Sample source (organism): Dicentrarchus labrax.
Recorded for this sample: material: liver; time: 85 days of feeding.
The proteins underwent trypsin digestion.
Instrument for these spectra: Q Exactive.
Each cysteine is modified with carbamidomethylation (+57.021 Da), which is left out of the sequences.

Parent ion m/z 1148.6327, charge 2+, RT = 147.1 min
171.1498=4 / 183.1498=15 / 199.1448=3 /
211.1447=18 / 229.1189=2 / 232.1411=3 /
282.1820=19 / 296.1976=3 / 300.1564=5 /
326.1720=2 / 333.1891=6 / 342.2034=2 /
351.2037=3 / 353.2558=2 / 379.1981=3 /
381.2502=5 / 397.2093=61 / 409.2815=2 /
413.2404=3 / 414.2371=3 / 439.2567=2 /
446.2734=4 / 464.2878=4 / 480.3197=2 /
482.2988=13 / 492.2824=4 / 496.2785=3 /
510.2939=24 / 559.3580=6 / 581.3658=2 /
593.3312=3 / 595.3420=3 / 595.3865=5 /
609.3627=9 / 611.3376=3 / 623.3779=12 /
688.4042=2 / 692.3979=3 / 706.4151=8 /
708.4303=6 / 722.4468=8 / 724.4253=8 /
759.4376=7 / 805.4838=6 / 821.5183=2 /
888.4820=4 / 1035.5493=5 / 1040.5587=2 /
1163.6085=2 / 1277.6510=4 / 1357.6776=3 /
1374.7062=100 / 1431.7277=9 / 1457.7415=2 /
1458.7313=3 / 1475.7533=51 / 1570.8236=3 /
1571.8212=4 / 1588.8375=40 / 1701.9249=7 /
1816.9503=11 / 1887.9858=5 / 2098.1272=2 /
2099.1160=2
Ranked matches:
1. VVPLADILTPNQFEAELLTGR (prob. 0.99)
Elemental formula: C104H170N26O32; Calculated monoisotopic mass: 2295.2474 Da; Bonds covered: 18 of 20; Observed mass: 2295.251 Da
Ions assigned: 232.1411 y2 | 333.1891 y3 | 446.2734 y4 | 559.3580 y5 | 688.4042 y6 | 759.4376 y7 | 888.4820 y8 | 1035.5493 y9 | 1163.6085 y10 | 1277.6510 y11 | 1374.7062 y12 | 1475.7533 y13 | 1588.8375 y14 | 1701.9249 y15 | 1816.9503 y16 | 1887.9858 y17 | 2098.1272 y19 | 199.1448 b2 | 296.1976 b3 | 409.2815 b4 | 480.3197 b5 | 595.3420 b6 | 708.4303 b7 | 821.5183 b8 | 1357.6776 y12-NH3 | 1457.7415 y13-H2O | 1458.7313 y13-NH3 | 1570.8236 y14-H2O | 1571.8212 y14-NH3 | 1040.5587 y19-H2O++ | 171.1498 a2 | 183.1498 internal PL-CO | 211.1447 internal PL | 229.1189 internal DI | 282.1820 internal PLA | 300.1564 internal LAD | 342.2034 internal DIL | 381.2502 internal VPLA | 397.2093 internal PLAD | 413.2404 internal LADI | 510.2939 internal PLADI | 623.3779 internal PLADIL | 2099.1160 y19 isotope